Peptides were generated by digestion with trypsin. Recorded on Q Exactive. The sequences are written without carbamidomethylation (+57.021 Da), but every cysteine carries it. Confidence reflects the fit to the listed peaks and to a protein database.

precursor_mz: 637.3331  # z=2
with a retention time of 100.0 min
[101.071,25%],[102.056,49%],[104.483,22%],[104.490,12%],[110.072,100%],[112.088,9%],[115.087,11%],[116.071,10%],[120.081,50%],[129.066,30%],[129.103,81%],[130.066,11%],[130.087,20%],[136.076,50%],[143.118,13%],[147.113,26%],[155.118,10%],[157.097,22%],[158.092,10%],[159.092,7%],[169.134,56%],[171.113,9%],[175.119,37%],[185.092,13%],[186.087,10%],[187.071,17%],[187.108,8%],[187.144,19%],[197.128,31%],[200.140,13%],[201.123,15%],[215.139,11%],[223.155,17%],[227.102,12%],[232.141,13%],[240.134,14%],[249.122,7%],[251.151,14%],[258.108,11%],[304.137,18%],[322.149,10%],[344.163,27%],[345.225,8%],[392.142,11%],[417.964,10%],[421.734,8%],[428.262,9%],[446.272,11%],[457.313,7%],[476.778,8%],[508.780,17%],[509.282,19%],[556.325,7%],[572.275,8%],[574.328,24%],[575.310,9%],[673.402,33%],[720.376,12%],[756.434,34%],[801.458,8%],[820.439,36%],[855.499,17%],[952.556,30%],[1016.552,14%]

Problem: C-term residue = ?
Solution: Residue: arginine (R).

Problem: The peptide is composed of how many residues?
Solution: Number of residues: 12.

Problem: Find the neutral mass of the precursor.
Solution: From (m/z − 1.00728) × 2 we get 1272.652 Da.

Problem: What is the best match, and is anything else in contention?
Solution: AGEPVM[+15.9949]VQTLGR (prob. 99%)

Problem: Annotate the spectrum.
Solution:
m/z 175.12: y1
m/z 232.14: y2
m/z 345.23: y3
m/z 446.27: y4
m/z 574.33: y5
m/z 673.40: y6
m/z 820.44: y7
m/z 1016.55: y9
m/z 508.78: y9^2
m/z 129.07: b2
m/z 258.11: b3
m/z 158.09: y1-17
m/z 428.26: y4-18
m/z 556.33: y5-18
m/z 756.43: y7-64
m/z 855.50: y8-64
m/z 952.56: y9-64
m/z 101.07: a2
m/z 344.16: internal PVM[+15.9949]
m/z 102.06: E immonium
m/z 112.09: R-17 immonium
m/z 509.28: y9^2 iso1

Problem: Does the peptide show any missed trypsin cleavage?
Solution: No missed sites.